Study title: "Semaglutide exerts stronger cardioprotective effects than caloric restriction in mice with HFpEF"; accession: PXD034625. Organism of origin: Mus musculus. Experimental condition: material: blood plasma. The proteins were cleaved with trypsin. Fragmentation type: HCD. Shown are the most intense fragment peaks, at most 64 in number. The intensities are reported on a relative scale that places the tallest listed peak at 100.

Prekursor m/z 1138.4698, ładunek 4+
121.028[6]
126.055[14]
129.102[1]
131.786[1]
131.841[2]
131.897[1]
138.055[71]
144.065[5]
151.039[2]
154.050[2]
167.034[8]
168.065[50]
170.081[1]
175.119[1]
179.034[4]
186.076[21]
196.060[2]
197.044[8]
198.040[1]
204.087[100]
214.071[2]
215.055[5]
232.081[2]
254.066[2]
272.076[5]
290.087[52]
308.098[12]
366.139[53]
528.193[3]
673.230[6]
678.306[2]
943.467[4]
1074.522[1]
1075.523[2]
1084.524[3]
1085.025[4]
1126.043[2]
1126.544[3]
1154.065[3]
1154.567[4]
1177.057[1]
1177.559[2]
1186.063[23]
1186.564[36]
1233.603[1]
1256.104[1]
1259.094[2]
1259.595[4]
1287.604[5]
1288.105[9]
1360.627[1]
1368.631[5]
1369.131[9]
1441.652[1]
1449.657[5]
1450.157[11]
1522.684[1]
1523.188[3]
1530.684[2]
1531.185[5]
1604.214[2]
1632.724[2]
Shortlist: unidentified